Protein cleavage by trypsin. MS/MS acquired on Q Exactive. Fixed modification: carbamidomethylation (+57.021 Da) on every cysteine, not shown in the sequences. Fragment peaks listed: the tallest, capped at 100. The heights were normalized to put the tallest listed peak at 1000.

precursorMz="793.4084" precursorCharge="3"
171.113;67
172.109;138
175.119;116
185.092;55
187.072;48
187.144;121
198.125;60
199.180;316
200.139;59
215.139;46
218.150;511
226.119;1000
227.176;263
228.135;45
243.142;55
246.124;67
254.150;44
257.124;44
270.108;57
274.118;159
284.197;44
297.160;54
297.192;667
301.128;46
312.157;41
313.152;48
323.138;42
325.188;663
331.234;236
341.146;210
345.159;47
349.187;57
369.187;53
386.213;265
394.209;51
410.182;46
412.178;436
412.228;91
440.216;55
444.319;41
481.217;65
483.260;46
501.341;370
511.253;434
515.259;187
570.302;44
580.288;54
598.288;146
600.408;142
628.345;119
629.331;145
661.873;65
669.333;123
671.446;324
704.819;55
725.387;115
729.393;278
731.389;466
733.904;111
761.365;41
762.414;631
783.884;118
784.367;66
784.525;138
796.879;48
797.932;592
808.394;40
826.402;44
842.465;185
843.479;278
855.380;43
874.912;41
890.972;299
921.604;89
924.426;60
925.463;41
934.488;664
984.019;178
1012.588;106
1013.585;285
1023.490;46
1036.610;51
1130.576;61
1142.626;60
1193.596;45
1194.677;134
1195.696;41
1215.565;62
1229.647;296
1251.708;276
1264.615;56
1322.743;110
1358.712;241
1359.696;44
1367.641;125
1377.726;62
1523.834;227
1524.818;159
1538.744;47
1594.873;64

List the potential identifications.
1. ADPGAVSWAGGSAGGTDHIAVGLIAK	99%

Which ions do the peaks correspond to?
218.150 is y2 +AK, 331.234 is y3 +I, 444.319 is y4 +L, 501.341 is y5 +G, 600.408 is y6 +V, 671.446 is y7 +A, 784.525 is y8 +I, 1036.610 is y10 +DH, 1194.677 is y12 +GT, 1251.708 is y13 +G, 1322.743 is y14 +A, 661.873 is y14++, 733.904 is y16++ +GS, 1523.834 is y17 +G, 762.414 is y17++, 1594.873 is y18 +A, 797.932 is y18++, 890.972 is y19++ +W, 934.488 is y20++ +S, 984.019 is y21++ +V, 731.389 is y24+++ +PGA, 187.072 is b2 +AD, 341.146 is b4 +PG, 511.253 is b6 +AV, 598.288 is b7 +S, 784.367 is b8 +W, 200.139 is y2-H2O, 725.387 is y16-NH3++, 323.138 is b4-H2O, 313.152 is a4, 483.260 is a6, 171.113 is AV internal, 199.180 is LI-CO internal, 226.119 is PGA internal, 227.176 is LI internal, 228.135 is GAV internal, 246.124 is SW-CO internal, 270.108 is DPG internal, 274.118 is SW internal, 284.197 is IAV internal, 325.188 is PGAV internal, 345.159 is SWA internal